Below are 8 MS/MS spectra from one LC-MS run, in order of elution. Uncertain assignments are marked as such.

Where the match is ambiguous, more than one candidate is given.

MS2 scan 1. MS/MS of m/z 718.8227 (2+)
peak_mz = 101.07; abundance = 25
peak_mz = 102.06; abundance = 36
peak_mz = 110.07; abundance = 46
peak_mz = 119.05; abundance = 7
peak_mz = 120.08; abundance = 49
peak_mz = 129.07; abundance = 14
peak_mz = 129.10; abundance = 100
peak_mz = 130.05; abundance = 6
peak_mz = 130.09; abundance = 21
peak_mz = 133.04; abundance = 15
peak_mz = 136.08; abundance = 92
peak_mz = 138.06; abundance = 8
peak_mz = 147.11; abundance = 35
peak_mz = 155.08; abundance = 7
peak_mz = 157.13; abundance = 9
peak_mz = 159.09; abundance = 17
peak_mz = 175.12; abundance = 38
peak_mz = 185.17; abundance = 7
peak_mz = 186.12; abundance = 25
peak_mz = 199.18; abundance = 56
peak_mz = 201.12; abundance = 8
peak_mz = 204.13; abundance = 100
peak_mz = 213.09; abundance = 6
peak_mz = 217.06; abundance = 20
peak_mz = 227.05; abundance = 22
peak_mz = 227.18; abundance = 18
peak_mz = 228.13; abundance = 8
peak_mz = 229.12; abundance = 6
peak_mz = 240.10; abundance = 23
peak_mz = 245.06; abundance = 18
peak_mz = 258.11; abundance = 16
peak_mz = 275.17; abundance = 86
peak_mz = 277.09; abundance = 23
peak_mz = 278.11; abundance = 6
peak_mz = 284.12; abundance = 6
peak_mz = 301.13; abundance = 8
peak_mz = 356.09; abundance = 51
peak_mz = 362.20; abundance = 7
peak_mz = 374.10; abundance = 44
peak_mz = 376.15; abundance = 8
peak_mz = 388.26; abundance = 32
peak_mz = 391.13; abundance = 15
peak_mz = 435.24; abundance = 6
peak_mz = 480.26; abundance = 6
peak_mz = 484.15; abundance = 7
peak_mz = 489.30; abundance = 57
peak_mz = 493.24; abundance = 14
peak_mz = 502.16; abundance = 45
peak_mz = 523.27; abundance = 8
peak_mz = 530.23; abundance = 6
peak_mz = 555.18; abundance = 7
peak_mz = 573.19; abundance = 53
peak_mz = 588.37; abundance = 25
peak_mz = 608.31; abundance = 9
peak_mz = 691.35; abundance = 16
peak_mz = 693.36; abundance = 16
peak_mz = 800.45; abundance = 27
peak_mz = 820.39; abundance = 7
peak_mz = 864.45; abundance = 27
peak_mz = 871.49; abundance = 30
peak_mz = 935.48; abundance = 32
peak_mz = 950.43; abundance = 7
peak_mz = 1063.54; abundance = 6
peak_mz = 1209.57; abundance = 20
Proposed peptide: C[Pyro-carbamidomethyl]TEQAM[Oxidation]EVTLAGK [favoured]
Peak identities: imm(Q) (101.07); imm(E) (102.06); internal AG (129.07); y1-H2O (129.10); y1-NH3 (130.09); y1 (147.11); y2-H2O (186.12); internal VT (201.12); y2 (204.13); a2 (217.06); b2-H2O (227.05); internal EV (229.12); internal EQ-H2O (240.10); b2 (245.06); internal EQ (258.11); y3 (275.17); internal M[Oxidation]E (277.09); b3-H2O (356.09); b3 (374.10); internal M[Oxidation]EV (376.15); y4 (388.26); b4-H2O (484.15); y5 (489.30); b4 (502.16); y10-H2O 2+ (523.27); b5-H2O (555.18); b5 (573.19); y6 (588.37); y8-CH4SO (800.45); y8 (864.45); y9-CH4SO (871.49); y9 (935.48); y10 (1063.54)

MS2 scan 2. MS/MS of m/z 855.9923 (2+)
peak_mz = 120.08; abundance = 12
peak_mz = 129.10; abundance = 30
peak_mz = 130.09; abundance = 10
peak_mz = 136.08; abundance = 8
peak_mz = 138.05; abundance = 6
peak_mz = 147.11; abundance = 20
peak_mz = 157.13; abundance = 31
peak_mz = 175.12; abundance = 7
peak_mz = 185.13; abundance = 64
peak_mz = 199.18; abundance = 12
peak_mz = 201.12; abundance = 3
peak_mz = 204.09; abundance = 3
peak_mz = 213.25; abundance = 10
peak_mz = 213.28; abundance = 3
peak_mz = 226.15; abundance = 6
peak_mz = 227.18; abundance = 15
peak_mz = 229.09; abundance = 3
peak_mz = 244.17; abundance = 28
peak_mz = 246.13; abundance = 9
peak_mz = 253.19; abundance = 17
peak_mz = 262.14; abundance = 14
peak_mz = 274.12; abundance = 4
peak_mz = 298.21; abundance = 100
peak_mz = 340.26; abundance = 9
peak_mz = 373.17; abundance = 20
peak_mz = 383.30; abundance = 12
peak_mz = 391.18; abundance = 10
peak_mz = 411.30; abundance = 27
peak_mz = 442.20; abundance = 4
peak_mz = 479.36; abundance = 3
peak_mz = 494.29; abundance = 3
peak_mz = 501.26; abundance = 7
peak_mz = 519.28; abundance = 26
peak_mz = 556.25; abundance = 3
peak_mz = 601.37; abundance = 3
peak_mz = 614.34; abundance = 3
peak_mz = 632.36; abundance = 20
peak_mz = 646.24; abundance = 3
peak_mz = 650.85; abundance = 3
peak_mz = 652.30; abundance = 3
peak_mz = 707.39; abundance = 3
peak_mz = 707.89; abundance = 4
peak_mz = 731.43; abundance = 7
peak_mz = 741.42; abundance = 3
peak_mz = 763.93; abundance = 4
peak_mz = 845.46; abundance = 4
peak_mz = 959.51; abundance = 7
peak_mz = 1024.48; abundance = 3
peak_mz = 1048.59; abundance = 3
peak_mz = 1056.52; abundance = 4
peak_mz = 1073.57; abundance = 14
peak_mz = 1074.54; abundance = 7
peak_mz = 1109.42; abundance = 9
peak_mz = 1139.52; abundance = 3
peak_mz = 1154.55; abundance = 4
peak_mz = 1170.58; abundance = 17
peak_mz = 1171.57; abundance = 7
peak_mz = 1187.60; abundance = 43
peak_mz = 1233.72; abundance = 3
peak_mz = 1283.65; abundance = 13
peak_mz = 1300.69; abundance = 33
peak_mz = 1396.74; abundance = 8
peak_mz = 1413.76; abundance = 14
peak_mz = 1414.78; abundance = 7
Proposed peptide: ALLLLNNNNVLKEDK [favoured]
Peak identities: y1-H2O (129.10); y1-NH3 (130.09); y1 (147.11); a2 (157.13); b2 (185.13); internal LL-CO (199.18); internal LL (227.18); internal NN (229.09); y2 (262.14); b3 (298.21); internal LLL (340.26); y3-H2O (373.17); a4 (383.30); y3 (391.18); b4 (411.30); internal NNNV (442.20); y4-H2O (501.26); y4 (519.28); y5 (632.36); y11 2+ (650.85); y12 2+ (707.39); y12 2+ iso1 (707.89); y6 (731.43); y13 2+ (763.93); y7 (845.46); y8 (959.51); y9-NH3 (1056.52); y9 (1073.57); y10-NH3 (1170.58); y10 (1187.60); y11-NH3 (1283.65); y11 (1300.69); y12-NH3 (1396.74); y12 (1413.76)

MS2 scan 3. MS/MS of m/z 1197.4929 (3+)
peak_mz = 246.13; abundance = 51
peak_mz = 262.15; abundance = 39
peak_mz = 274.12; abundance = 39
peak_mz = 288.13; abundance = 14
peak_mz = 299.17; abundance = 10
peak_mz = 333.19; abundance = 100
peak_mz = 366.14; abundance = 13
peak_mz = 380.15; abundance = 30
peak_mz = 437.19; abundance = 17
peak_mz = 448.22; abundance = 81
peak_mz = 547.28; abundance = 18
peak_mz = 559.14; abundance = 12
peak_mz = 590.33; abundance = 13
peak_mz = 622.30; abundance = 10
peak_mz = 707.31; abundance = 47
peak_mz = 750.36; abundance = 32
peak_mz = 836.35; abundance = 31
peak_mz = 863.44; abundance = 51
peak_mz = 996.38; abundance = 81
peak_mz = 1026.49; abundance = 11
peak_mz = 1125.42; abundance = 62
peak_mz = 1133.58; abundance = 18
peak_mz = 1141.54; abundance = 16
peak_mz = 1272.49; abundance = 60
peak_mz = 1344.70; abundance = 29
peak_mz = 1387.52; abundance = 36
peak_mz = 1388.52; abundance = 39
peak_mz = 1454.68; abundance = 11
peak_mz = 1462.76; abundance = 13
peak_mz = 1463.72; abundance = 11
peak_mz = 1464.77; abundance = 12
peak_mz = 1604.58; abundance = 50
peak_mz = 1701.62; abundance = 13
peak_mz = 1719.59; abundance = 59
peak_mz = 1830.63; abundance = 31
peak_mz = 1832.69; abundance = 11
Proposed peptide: C[Carbamidomethyl]LYKGQIYDQGQTWQDGC[Carbamidomethyl]DFEC[Carbamidomethyl]EC[Carbamidomethyl]VDASR via the M+2 peak [secure]
Peak identities: a2 (246.13); y2 (262.15); b2 (274.12); internal TW (288.13); internal GQI (299.17); y3 (333.19); b3 (437.19); y4 (448.22); y5 (547.28); b5 (622.30); y6 (707.31); b6 (750.36); y7 (836.35); b7 (863.44); y8 (996.38); b8 (1026.49); y9 (1125.42); b9 (1141.54); y10 (1272.49); y11 (1387.52); y11 iso1 (1388.52); b12 (1454.68); y13 (1604.58); y14-H2O (1701.62); y14 (1719.59); y15-NH3 (1830.63)

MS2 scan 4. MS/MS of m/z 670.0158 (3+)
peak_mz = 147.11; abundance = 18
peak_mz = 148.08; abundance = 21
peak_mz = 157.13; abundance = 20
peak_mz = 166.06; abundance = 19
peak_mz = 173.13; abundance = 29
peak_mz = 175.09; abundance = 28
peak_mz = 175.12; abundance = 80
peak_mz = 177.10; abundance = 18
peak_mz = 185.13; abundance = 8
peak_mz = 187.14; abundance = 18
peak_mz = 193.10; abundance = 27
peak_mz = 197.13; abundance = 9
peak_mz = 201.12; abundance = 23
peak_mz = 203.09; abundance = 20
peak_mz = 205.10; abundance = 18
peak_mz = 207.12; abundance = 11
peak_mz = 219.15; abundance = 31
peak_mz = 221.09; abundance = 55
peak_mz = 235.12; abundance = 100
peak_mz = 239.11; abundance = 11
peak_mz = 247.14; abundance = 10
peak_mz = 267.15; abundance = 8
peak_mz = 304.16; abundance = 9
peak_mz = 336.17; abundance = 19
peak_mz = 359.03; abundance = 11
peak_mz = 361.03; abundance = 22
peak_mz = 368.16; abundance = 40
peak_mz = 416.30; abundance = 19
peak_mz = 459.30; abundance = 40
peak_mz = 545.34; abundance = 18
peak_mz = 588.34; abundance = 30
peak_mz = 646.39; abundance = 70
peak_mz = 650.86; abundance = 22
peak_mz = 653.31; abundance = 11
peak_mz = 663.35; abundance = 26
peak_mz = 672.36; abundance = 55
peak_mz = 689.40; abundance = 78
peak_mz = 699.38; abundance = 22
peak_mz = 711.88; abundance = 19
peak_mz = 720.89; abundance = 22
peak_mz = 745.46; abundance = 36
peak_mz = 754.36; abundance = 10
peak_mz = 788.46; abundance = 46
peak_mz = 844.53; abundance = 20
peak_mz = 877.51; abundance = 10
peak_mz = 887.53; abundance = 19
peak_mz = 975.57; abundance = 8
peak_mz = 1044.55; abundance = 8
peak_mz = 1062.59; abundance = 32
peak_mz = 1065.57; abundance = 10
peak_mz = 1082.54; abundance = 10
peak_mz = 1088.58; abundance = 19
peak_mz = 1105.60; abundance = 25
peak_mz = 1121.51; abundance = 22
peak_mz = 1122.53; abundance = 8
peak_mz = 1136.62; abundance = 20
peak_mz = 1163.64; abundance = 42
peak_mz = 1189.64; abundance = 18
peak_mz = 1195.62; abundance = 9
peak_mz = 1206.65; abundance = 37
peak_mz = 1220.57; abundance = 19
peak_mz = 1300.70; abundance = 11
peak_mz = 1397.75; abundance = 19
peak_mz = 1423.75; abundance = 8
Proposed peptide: YGFVTPHTSMVVTELK[Carbamyl]R [favoured]
Peak identities: internal VT-CO (173.13); y1 (175.12); internal GF-CO (177.10); a2 (193.10); internal VT (201.12); b2-H2O (203.09); internal GF (205.10); internal PH-CO (207.12); internal FV-CO (219.15); b2 (221.09); internal PH (235.12); internal HT (239.11); internal FV (247.14); internal GFV (304.16); internal TPH (336.17); b3 (368.16); y3 (459.30); y4 (588.34); y11-H2O 2+ (663.35); y11 2+ (672.36); y5 (689.40); y12-H2O 2+ (711.88); y12 2+ (720.89); y6 (788.46); y7 (887.53); y9-NH3 (1088.58); y9 (1105.60); b10 (1121.51); y10-NH3 (1189.64); y10 (1206.65); b11 (1220.57); y12-NH3 (1423.75)

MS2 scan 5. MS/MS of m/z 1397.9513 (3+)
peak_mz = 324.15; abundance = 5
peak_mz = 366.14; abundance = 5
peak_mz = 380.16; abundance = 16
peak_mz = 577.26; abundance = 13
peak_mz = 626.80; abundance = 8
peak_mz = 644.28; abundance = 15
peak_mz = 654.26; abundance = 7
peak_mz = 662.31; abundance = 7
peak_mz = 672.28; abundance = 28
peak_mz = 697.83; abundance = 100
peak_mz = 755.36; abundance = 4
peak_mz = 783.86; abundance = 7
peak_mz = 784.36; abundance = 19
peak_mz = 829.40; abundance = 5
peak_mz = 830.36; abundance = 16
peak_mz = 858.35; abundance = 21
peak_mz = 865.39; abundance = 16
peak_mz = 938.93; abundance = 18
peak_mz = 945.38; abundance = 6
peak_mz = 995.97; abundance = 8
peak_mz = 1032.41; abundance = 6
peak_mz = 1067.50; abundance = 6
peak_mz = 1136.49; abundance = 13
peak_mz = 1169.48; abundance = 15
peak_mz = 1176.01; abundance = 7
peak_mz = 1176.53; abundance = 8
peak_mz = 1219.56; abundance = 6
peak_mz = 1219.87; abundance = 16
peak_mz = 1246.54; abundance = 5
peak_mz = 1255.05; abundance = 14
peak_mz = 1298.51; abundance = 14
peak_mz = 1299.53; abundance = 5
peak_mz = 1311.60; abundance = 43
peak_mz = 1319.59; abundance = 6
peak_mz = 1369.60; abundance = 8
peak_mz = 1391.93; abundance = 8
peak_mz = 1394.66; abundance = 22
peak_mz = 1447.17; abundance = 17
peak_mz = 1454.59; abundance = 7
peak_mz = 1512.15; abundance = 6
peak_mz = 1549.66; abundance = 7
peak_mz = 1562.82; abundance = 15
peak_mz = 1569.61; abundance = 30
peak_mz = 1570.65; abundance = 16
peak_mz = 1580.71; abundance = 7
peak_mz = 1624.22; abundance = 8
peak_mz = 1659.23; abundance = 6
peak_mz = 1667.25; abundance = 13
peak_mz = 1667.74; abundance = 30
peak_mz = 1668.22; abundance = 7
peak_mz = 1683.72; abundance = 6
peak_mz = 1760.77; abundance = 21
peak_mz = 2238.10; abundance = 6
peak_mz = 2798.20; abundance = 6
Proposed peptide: SFGQDHWSSHEGVDIGTGC[Carbamidomethyl]GSLFYGDAAVFC[Carbamidomethyl]ENTGNRR via the M+1 peak [secure]
Peak identities: internal HW (324.15); y9 2+ (577.26); y10 2+ (626.80); a6 (644.28); b6-H2O (654.26); y11 2+ (662.31); b6 (672.28); y12 2+ (697.83); y13 2+ (755.36); y14 2+ (783.86); y14 2+ iso1 (784.36); y7-NH3 (829.40); a7 (830.36); b7 (858.35); y15 2+ (865.39); y16 2+ (938.93); b8 (945.38); b9 (1032.41); y19 2+ (1067.50); y9-NH3 (1136.49); b10 (1169.48); y21 2+ (1176.01); y23-NH3 2+ (1246.54); y23 2+ (1255.05); b11 (1298.51); y24 2+ (1311.60); p-NH3 3+ (1391.93); y12 (1394.66); y27 2+ (1447.17); b13 (1454.59); y14-NH3 (1549.66); b14 (1569.61); y31 2+ (1667.25)

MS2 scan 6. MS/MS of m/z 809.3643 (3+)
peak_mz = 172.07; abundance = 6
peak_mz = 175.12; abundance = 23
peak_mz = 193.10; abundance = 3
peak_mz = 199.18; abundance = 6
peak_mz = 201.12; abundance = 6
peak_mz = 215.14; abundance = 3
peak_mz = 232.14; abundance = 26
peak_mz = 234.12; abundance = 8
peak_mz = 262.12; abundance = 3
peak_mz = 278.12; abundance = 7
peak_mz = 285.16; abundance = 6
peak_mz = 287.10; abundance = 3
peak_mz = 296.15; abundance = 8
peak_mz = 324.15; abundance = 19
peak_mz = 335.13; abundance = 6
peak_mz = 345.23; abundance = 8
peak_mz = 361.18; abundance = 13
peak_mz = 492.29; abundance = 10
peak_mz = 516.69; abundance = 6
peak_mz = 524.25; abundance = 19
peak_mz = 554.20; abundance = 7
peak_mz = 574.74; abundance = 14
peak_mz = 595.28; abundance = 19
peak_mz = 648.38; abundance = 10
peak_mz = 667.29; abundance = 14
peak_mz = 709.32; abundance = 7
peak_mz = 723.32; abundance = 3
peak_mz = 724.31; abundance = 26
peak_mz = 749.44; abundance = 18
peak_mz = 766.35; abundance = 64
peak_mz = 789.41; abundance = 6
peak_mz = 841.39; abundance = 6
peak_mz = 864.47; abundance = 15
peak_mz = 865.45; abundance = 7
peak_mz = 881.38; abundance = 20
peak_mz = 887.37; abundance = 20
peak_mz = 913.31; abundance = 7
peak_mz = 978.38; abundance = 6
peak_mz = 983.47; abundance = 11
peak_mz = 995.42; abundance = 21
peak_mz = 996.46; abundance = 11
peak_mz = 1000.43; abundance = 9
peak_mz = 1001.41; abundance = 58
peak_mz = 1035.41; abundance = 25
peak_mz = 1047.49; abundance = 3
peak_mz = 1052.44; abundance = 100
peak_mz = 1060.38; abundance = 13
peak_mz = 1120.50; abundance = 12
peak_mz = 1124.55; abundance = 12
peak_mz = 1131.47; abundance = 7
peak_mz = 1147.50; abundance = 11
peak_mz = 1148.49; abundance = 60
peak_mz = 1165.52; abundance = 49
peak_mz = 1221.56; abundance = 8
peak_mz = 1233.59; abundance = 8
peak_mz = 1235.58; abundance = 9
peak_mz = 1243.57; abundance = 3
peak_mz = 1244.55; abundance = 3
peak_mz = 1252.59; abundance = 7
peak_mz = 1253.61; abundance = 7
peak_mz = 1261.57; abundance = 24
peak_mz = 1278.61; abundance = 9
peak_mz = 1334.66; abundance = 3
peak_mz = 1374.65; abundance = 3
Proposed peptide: HWN[Deamidated]DIGYNFLIGNDGNAYEGR [probable]
Peak identities: internal GN (172.07); y1 (175.12); y2 (232.14); internal NF-CO (234.12); internal NF (262.12); internal YN (278.12); internal IGN (285.16); internal GND (287.10); a2 (296.15); b2 (324.15); internal GYN (335.13); y3 (361.18); y4 (524.25); b4 (554.20); b9 2+ (574.74); y5 (595.28); b5 (667.29); y6 (709.32); b6 (724.31); y7 (766.35); y8 (881.38); b7 (887.37); y9 (995.42); b8 (1001.41); y10-NH3 (1035.41); y10 (1052.44); y11-H2O (1147.50); b9 (1148.49); y11 (1165.52); b10 (1261.57); y12 (1278.61); b11 (1374.65)

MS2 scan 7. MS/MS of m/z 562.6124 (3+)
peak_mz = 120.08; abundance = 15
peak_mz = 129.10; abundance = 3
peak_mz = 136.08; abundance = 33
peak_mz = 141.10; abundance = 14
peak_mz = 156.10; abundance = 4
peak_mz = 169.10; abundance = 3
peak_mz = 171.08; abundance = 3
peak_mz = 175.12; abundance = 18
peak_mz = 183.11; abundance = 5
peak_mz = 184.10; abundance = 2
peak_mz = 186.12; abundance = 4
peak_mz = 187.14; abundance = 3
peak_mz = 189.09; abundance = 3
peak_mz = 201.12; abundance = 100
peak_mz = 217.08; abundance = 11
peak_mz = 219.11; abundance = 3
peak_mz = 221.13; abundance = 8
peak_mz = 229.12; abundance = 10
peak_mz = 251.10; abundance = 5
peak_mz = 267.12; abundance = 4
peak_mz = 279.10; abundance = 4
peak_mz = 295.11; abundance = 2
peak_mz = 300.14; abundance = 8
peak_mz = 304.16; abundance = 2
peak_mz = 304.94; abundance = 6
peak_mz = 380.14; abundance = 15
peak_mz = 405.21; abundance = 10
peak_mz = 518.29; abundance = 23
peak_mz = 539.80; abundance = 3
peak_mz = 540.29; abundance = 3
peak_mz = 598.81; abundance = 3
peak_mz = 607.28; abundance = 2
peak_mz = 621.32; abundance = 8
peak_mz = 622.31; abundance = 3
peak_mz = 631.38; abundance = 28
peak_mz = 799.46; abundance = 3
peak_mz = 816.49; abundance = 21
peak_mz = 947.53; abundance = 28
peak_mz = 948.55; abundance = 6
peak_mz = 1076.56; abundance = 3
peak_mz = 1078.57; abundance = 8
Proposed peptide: DLTDYMMK[Carbamidomethyl]ILTER [favoured]
Peak identities: imm(Y) (136.08); y1 (175.12); internal TD-CO (189.09); a2 (201.12); internal TD (217.08); b2 (229.12); internal DY-CO (251.10); internal YM-CO (267.12); internal DY (279.10); internal YM (295.11); y2 (304.16); internal TDY (380.14); y3 (405.21); y4 (518.29); y9 2+ (621.32); y5 (631.38); y6-NH3 (799.46); y6 (816.49); y7 (947.53); y8 (1078.57)

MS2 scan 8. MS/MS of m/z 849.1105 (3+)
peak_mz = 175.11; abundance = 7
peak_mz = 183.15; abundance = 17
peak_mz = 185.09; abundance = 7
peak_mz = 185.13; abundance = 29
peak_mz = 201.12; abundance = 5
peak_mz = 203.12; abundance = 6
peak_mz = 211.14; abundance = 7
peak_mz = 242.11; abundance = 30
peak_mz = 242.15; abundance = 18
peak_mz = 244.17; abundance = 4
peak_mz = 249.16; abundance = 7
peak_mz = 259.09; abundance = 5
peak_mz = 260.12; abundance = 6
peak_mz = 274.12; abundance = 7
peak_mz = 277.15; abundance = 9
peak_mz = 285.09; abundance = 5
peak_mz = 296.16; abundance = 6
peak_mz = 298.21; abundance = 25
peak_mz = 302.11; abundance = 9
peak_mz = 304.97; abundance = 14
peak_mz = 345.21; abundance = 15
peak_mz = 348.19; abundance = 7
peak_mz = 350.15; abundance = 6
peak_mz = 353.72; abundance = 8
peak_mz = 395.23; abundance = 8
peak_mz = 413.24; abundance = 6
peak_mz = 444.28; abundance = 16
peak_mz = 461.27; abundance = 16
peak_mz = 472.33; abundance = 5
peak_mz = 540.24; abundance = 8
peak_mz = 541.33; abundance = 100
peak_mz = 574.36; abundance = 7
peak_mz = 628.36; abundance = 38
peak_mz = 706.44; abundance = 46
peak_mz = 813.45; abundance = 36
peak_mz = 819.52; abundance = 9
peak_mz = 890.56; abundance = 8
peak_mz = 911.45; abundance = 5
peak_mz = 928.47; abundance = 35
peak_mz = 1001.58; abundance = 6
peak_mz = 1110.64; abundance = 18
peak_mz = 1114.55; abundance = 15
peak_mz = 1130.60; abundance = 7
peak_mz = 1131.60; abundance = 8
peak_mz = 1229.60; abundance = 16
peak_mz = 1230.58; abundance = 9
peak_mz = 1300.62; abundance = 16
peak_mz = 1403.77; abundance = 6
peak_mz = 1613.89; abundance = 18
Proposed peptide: ALLYIQGLEELADWDGQSPPTVK via the M+2 peak [secure]
Peak identities: internal SP (185.09); b2 (185.13); internal TV (201.12); internal IQ (242.15); internal LY-CO (249.16); internal EE (259.09); internal DW-CO (274.12); internal LY (277.15); internal PPT (296.16); b3 (298.21); internal DW (302.11); internal PPTV (395.23); y4 (444.28); b4 (461.27); y5 (541.33); b5 (574.36); y6 (628.36); y8 (813.45); y9-NH3 (911.45); y9 (928.47); b9 (1001.58); y10 (1114.55); b10 (1130.60); b10 iso1 (1131.60); y11 (1229.60); y12 (1300.62)

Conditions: Sample: Dreissena polymorpha. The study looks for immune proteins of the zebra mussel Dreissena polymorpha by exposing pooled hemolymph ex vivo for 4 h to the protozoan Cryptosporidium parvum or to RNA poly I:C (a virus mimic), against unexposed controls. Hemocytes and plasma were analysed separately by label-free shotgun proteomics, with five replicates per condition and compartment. The proteins were cleaved with trypsin. Which instrument? Q Exactive HF.